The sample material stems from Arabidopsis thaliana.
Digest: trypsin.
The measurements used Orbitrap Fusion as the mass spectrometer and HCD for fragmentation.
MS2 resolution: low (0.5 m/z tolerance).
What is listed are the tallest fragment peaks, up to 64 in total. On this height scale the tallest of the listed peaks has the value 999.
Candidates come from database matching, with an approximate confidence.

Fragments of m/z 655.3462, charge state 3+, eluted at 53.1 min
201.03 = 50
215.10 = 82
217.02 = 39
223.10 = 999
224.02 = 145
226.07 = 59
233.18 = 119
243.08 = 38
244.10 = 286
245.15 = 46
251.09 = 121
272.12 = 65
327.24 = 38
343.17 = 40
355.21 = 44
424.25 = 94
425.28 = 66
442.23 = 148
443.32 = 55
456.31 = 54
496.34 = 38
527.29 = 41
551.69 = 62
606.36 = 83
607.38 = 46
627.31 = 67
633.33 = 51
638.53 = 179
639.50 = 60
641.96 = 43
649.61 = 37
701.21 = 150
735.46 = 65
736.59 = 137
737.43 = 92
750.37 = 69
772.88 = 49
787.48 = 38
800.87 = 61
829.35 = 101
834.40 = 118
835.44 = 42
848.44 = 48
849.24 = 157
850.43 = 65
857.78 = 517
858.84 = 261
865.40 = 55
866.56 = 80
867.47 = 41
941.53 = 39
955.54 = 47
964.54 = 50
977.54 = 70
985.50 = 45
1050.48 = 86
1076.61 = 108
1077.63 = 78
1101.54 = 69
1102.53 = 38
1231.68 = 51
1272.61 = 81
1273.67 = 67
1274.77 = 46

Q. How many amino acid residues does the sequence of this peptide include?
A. Residues: 20.

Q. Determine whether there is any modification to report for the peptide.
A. Nope.

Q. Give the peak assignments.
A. 223.10: a2; 857.78: y18++; 244.10: y2; 638.53: y6; 701.21: y13++; 442.23: y4; 736.59: y14++; 251.09: b2; 829.35: y17++; 424.25: y4-H2O; 737.43: y7; 1101.54: y10; 639.50: y6 isotope; 443.32: y4 isotope; 865.40: y8; 964.54: y9; 1102.53: y10 isotope; 327.24: y3-H2O

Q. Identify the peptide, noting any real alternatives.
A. SYGGGAAGLEHVQVPVPTPK
Probability: 99%

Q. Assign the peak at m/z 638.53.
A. Ion: y6. m/z: 638.53. Corresponds to the last 6 residues (PVPTPK), charge 1+.

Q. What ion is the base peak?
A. The signal at m/z 223.10 is annotated a2: the first 2 residues (SY), charge 1+, minus CO.

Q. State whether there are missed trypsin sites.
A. No.